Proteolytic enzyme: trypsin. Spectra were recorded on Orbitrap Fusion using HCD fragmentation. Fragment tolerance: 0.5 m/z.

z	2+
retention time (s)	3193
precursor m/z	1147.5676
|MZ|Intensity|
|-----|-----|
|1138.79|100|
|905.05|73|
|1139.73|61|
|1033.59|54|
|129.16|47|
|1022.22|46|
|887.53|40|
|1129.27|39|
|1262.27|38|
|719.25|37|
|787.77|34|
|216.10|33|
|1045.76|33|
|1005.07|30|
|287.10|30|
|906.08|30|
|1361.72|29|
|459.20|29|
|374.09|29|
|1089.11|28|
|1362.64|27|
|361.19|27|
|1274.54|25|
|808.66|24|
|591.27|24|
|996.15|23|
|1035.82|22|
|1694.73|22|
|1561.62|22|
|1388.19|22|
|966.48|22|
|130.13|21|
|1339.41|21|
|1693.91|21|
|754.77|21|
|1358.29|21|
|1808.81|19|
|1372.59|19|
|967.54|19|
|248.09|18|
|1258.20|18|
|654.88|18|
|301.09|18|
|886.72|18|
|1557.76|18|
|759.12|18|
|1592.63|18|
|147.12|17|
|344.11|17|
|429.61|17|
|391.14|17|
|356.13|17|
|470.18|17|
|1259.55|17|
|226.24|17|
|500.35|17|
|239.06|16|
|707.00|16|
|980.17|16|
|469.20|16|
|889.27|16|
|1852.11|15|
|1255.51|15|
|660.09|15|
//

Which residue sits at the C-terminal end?
Lysine [K].

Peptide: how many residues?
It has 21 residues.

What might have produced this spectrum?
TNASLNTCQSQLQSVKDDLTK
Posterior probability: 99%

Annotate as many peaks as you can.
{"1138.79": "parent-H2O++", "1033.59": "y9", "129.16": "y1-H2O", "719.25": "y6", "216.10": "b2", "287.10": "b3", "1361.72": "y12", "459.20": "a5 or y4-NH3", "374.09": "b4", "1362.64": "y12 isotope", "361.19": "y3", "1274.54": "y11", "591.27": "y5", "1694.73": "y15 isotope", "1693.91": "y15", "1372.59": "b13-NH3", "248.09": "y2", "1557.76": "b15-H2O", "1592.63": "y14", "147.12": "y1", "344.11": "y3-NH3", "356.13": "b4-H2O", "470.18": "b5-NH3", "469.20": "b5-H2O"}

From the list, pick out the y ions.
y1, y2, y3, y5, y6, y9, y11, y12, y14 and y15.

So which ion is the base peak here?
The peak at m/z 1138.79 is assigned to parent-H2O++, which represents the whole peptide after loss of water.